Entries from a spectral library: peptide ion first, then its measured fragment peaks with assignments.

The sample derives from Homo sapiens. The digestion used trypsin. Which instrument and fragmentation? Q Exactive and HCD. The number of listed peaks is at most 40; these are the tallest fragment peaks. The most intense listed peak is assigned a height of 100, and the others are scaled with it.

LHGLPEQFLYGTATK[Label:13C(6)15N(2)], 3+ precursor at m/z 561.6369
852.404 (I=8)
781.369 (I=9)
775.405 (I=16) = b7
761.433 (I=6) = y7
712.354 (I=6)
710.330 (I=34)
670.350 (I=6)
648.345 (I=49) = y6
647.348 (I=7) = b6
573.284 (I=6)
555.322 (I=5)
552.280 (I=8) = int QFLY
485.278 (I=21) = y5
484.230 (I=7)
421.253 (I=35) = b4
393.260 (I=9) = a4
355.163 (I=8) = int PEQ
326.170 (I=17)
308.171 (I=28) = b3
283.103 (I=8)
259.657 (I=5) = b5^2+
256.174 (I=13) = y2
255.133 (I=35)
251.150 (I=20) = b2
233.164 (I=7)
227.102 (I=9) = int PE
200.139 (I=5)
185.128 (I=5)
175.118 (I=6)
155.127 (I=16) = y1
155.082 (I=8)
147.113 (I=6)
137.116 (I=15) = y1-18
137.103 (I=7)
136.075 (I=44) = imm Y
129.102 (I=26)
120.081 (I=100) = imm F
110.072 (I=9) = imm H
102.055 (I=15) = imm E
101.071 (I=20) = imm Q
Confidence in the match: 0.99

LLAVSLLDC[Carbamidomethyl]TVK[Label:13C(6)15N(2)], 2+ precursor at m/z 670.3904
1113.605 (I=32) = y10
1042.569 (I=19) = y9
943.499 (I=52) = y8
926.433 (I=12)
909.427 (I=6)
856.468 (I=13) = y7
812.409 (I=9)
743.381 (I=23) = y6
714.420 (I=7)
711.351 (I=11)
630.298 (I=16) = y5
624.322 (I=25)
515.273 (I=21) = y4
402.681 (I=7)
398.227 (I=11)
390.168 (I=6)
355.243 (I=7) = y3
298.212 (I=52) = b3
296.197 (I=7)
277.086 (I=7)
261.127 (I=8)
258.145 (I=7) = int AVS
254.196 (I=6) = y2
228.134 (I=7)
227.175 (I=100) = b2
227.103 (I=7)
215.138 (I=7)
201.123 (I=16) = int SL
199.180 (I=94) = a2
185.128 (I=11) = int LA
180.102 (I=20)
173.128 (I=11) = int SL-28
171.112 (I=9) = int AV
159.091 (I=13)
155.127 (I=13) = y1
143.118 (I=22) = int AV-28
137.116 (I=13) = y1-18
136.076 (I=12)
120.081 (I=19)
110.072 (I=6)
Confidence in the match: 0.99